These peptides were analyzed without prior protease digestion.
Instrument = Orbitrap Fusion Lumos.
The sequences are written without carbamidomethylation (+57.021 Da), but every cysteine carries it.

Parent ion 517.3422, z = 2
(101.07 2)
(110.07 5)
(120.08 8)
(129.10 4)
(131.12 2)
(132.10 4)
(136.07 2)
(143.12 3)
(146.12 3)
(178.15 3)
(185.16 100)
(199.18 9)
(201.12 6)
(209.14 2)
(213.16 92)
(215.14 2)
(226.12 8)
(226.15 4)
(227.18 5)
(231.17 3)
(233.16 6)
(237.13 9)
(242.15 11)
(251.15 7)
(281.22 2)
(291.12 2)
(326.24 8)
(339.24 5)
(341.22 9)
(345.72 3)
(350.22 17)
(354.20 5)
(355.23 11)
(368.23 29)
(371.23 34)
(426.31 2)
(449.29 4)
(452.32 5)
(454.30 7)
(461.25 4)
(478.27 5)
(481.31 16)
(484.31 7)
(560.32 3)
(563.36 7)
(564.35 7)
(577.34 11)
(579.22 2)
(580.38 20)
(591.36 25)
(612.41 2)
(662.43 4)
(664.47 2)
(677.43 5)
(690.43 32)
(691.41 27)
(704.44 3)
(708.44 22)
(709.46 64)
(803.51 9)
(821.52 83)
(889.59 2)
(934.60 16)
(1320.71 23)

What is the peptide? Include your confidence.
VLLQVLHVL (0.99)

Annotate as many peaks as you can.
132.10 = y(1), 231.17 = y(2), 368.23 = y(3), 481.31 = y(4), 580.38 = y(5), 708.44 = y(6), 821.52 = y(7), 934.60 = y(8), 213.16 = b(2), 326.24 = b(3), 454.30 = b(4), 803.51 = b(7), 350.22 = y(3)-H2O, 691.41 = y(6)-NH3, 185.16 = a(2), 426.31 = a(4), 199.18 = internal LL-CO, 209.14 = internal HV-CO, 227.18 = internal LL, 237.13 = internal HV, 242.15 = internal LQ, 251.15 = internal LH, 341.22 = internal LQV, 355.23 = internal LLQ, 449.29 = internal VLHV, 478.27 = internal QVLH, 101.07 = immonium Q, 110.07 = immonium H

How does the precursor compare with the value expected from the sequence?
Calculated m/z 517.3421 implies an error of +0.3 ppm.

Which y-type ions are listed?
y1, y2, y3, y4, y5, y6, y7 and y8.

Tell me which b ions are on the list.
b2, b3, b4 and b7.

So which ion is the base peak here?
mz=185.16; ion=a(2); description=the first 2 residues (VL), charge 1+, minus CO